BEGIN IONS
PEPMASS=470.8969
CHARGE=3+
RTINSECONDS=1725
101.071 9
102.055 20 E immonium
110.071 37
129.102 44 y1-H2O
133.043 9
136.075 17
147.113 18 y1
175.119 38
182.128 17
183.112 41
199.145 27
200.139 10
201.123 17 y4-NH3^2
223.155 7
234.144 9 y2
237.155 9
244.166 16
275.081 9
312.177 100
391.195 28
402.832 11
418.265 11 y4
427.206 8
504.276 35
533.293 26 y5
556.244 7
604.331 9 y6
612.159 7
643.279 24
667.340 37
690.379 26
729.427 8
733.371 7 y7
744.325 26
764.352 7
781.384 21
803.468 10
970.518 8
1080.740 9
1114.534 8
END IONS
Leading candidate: SM(ox)KVTDEADALSK
Conf.: 90%
Error: -1.4 ppm | Intensity explained: 20%

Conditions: Origin (species): Schistosoma mansoni. Reanalysis of shotgun proteomics data from dissected esophageal fragments of adult Schistosoma mansoni worms, aimed at characterising esophageal gland proteins (such as MEG proteins) as potential vaccine antigens. The original design compared esophageal fragments with the posterior male body as a reference proteome. Sample conditions: material: esophageal fragment of adult worm; time: adult, 45 days after mouse infection. Protein cleavage by trypsin. The peptides were measured on Q Exactive HF.